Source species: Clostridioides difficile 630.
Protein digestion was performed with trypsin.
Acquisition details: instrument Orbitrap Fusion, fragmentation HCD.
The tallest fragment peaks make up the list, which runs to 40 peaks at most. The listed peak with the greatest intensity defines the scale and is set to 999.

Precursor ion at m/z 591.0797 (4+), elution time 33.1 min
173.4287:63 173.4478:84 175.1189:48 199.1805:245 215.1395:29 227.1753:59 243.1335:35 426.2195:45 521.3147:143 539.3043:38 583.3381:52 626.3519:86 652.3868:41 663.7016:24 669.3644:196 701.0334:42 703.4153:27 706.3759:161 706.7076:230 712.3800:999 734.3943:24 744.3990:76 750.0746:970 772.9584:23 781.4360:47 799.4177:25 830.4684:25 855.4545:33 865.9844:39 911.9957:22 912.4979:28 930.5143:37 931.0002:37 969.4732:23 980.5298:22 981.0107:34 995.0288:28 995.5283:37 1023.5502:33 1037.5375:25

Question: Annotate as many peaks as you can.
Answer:
175.1189  y1
199.1805  a2
215.1395  internal LE-CO
227.1753  b2
243.1335  internal LE
426.2195  y3
521.3147  y12+++
539.3043  y4
583.3381  y14+++
626.3519  y15+++
652.3868  y5
669.3644  y16+++
703.4153  y11++
712.3800  y17+++
750.0746  y18+++
772.9584  y12-NH3++
781.4360  y6
830.4684  y13-NH3++
855.4545  b14++
865.9844  y14-NH3++
911.9957  b15++
912.4979  b15++ iso1
930.5143  y15-NH3++
995.0288  y16-NH3++
995.5283  y16-NH3++ iso1
1023.5502  y8

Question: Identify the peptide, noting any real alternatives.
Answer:
  ILEEEADRLLRLEEILHNR (99%)

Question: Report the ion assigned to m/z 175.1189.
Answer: The annotation at m/z 175.1189 is y1, which stands for the last residue (R), charge 1+.